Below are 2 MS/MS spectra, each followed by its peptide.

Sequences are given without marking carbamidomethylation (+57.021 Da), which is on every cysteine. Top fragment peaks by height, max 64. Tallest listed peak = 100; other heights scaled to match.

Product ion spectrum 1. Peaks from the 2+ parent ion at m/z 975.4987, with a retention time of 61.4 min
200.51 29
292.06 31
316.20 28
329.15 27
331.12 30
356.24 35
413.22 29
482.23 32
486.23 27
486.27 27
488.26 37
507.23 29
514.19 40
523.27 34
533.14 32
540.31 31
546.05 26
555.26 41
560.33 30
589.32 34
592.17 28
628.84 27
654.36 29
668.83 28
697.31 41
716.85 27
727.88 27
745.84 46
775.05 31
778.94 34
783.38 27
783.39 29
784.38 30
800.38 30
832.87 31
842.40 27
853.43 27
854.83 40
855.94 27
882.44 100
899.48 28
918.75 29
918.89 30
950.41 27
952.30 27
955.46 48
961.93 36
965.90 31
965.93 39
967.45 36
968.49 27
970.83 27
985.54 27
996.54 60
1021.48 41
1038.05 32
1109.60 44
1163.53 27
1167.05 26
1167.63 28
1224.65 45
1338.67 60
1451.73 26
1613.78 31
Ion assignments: 482.23 (b4-NH3); 555.26 (y4); 783.38 (y6); 842.40 (b7); 882.44 (y7); 955.46 (b8); 1167.63 (b10); 1338.67 (y11); 1451.73 (y12)
Proposed sequence: LQQELDDLLVDLDHQR - 90%

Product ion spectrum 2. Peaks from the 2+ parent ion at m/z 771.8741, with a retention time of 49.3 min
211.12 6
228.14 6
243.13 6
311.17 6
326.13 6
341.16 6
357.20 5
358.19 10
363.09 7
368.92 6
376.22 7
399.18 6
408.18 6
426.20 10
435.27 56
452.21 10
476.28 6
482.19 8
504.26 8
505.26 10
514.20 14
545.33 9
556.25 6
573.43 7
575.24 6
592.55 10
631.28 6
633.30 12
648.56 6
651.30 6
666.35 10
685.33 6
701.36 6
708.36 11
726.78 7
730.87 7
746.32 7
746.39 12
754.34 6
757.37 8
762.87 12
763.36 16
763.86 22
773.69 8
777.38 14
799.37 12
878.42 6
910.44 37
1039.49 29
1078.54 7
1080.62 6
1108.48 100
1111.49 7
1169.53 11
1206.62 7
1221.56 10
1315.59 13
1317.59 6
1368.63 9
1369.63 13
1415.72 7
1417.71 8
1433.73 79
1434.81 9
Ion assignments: 211.12 (b2-NH3); 357.20 (b3-H2O); 358.19 (b3-NH3); 399.18 (y6^2); 435.27 (y3); 504.26 (b4); 633.30 (b5); 746.39 (b6); 762.87 (precursor-H2O^2); 763.36 (precursor-NH3^2); 763.86 (precursor-NH3^2 13C); 910.44 (y7); 1039.49 (y8); 1108.48 (b9); 1221.56 (b10); 1315.59 (y10); 1368.63 (b11); 1369.63 (b11 13C)
Proposed sequence: ARFEELCSDLFR - 99%

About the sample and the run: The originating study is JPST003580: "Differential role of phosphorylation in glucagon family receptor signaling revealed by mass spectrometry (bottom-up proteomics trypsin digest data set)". Sample origin: Homo sapiens. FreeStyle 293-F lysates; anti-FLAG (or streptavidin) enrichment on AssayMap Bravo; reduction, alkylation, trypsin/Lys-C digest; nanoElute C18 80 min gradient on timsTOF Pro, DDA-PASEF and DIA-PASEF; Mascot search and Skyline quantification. For digestion, trypsin was used.